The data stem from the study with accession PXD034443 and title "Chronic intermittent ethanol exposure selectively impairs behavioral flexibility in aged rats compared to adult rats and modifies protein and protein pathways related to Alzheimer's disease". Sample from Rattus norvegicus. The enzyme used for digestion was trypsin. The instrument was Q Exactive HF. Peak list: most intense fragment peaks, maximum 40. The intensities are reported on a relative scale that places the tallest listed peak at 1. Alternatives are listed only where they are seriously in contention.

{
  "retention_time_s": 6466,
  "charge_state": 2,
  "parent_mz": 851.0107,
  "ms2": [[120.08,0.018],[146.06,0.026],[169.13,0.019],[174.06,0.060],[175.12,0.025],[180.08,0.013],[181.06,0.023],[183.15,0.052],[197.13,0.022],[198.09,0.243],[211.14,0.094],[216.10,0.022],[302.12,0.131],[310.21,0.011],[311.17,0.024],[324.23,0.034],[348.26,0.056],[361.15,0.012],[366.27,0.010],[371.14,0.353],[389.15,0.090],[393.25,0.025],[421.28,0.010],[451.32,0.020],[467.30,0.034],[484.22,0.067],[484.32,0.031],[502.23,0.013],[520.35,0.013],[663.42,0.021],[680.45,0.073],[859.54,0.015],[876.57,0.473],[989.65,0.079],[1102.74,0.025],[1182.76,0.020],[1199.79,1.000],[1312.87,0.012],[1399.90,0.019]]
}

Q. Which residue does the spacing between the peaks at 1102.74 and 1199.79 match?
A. Gap: 97.05 | Match: proline (P) | Residue mass: 97.05

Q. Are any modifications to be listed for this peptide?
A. Yes. On the peptide: acetylation on the N-terminus.

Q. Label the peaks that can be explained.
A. 146.06 a1, 169.13 int PV-CO, 174.06 b1, 175.12 y1, 183.15 int LP-CO, 197.13 int PV, 198.09 int QS-H2O, 211.14 int LP, 216.10 int QS, 302.12 b2, 310.21 int IPV, 324.23 int LPI, 361.15 a3, 371.14 b3-H2O, 389.15 b3, 393.25 int PVPV, 421.28 int PIIP, 467.30 y4-NH3, 484.22 b4-H2O, 484.32 y4, 502.23 b4, 520.35 int PIIPV, 663.42 y6-NH3, 680.45 y6, 859.54 y8-NH3, 876.57 y8, 989.65 y9, 1102.74 y10, 1182.76 y11-NH3, 1199.79 y11, 1312.87 y12, 1399.90 y13

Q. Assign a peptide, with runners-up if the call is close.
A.
1. [Acetyl]-MQSLPIIPVPVPVLR (prob. 0.99)